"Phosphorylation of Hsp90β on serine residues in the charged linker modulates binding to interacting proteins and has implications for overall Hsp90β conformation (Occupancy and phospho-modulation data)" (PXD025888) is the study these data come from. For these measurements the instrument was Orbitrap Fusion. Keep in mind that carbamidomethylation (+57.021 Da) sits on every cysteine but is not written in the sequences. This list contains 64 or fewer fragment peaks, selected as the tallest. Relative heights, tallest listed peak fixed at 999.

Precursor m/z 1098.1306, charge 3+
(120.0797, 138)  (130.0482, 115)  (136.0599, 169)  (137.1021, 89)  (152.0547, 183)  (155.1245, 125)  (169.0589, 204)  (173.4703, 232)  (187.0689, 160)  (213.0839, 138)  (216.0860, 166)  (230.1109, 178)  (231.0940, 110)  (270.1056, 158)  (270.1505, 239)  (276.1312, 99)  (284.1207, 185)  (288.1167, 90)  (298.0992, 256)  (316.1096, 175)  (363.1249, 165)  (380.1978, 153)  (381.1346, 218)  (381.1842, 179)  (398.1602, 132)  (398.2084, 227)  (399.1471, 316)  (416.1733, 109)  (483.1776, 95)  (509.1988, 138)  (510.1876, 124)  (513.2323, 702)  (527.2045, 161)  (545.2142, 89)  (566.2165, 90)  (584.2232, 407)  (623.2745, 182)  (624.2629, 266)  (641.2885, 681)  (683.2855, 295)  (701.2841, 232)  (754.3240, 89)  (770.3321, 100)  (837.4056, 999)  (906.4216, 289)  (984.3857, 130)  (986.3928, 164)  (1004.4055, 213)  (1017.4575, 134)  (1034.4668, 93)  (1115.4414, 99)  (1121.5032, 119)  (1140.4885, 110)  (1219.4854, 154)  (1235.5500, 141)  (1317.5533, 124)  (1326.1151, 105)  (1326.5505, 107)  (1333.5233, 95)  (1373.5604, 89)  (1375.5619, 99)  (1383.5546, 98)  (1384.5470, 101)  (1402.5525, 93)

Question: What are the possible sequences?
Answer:
#1 EGETQGVAFEHESPADFQNSQS[Phospho]PVQDQDK[Label:13C(6)15N(2)], probability 99%

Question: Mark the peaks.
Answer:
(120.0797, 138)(imm F)  (130.0482, 115)(unassigned)  (136.0599, 169)(unassigned)  (137.1021, 89)(unassigned)  (152.0547, 183)(unassigned)  (155.1245, 125)(y1)  (169.0589, 204)(b2-H2O)  (173.4703, 232)(unassigned)  (187.0689, 160)(b2)  (213.0839, 138)(ET-H2O internal)  (216.0860, 166)(unassigned)  (230.1109, 178)(TQ internal)  (231.0940, 110)(ET internal)  (270.1056, 158)(unassigned)  (270.1505, 239)(y2)  (276.1312, 99)(FQ internal)  (284.1207, 185)(PAD internal)  (288.1167, 90)(a3)  (298.0992, 256)(b3-H2O)  (316.1096, 175)(b3)  (363.1249, 165)(unassigned)  (380.1978, 153)(y3-H2O)  (381.1346, 218)(unassigned)  (381.1842, 179)(y3-NH3)  (398.1602, 132)(unassigned)  (398.2084, 227)(y3)  (399.1471, 316)(b4-H2O)  (416.1733, 109)(GETQ internal)  (483.1776, 95)(EHES internal)  (509.1988, 138)(unassigned)  (510.1876, 124)(unassigned)  (513.2323, 702)(y4)  (527.2045, 161)(b5-H2O)  (545.2142, 89)(b5)  (566.2165, 90)(unassigned)  (584.2232, 407)(b6-H2O)  (623.2745, 182)(y5-H2O)  (624.2629, 266)(y5-NH3)  (641.2885, 681)(y5)  (683.2855, 295)(b7-H2O)  (701.2841, 232)(unassigned)  (754.3240, 89)(b8-H2O)  (770.3321, 100)(unassigned)  (837.4056, 999)(y7)  (906.4216, 289)(y8-H3PO4)  (984.3857, 130)(unassigned)  (986.3928, 164)(y8-H2O)  (1004.4055, 213)(y8)  (1017.4575, 134)(unassigned)  (1034.4668, 93)(unassigned)  (1115.4414, 99)(y9-NH3)  (1121.5032, 119)(y10-H3PO4)  (1140.4885, 110)(unassigned)  (1219.4854, 154)(y10)  (1235.5500, 141)(y11-H3PO4)  (1317.5533, 124)(unassigned)  (1326.1151, 105)(unassigned)  (1326.5505, 107)(b24(2+))  (1333.5233, 95)(y11)  (1373.5604, 89)(unassigned)  (1375.5619, 99)(unassigned)  (1383.5546, 98)(b13-H2O)  (1384.5470, 101)(b13-NH3)  (1402.5525, 93)(unassigned)

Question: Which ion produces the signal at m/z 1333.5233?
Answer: mz=1333.5233; ion=y11; description=the last 11 residues (NSQSPVQDQDK), charge 1+